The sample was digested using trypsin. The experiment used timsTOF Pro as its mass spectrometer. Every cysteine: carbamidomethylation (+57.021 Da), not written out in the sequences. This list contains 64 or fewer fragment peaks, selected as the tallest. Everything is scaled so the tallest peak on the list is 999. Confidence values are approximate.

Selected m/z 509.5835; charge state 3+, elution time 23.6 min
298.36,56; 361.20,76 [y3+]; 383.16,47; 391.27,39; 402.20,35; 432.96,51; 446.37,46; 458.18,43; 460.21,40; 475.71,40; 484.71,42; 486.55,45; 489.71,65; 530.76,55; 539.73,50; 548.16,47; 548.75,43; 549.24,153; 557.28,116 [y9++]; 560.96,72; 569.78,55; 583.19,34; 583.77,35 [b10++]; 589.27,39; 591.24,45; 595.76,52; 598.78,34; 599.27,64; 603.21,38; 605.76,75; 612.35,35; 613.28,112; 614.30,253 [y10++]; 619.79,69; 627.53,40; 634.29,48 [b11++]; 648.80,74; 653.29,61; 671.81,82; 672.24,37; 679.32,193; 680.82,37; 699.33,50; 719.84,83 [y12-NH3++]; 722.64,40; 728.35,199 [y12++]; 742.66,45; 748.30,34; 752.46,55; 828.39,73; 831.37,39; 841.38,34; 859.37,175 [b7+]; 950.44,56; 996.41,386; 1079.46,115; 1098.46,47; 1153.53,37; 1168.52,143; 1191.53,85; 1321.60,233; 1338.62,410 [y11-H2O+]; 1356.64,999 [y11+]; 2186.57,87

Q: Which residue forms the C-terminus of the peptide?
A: Leucine or isoleucine, symbol L/I.

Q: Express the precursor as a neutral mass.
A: Applying (m/z − 1.00728) × 3 yields 1525.729 Da.

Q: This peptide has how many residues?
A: The peptide is 13 residues long.

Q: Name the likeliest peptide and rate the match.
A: AVENRECGLHTQL
Probability correct: 0.99

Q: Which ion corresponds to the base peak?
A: m/z 1356.64 is y11+: the last 11 residues (ENRECGLHTQL), charge 1+.

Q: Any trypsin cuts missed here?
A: The sequence shows 1: after R5.

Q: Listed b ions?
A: b7, b10 and b11.

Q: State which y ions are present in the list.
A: y3, y9, y10, y11 and y12.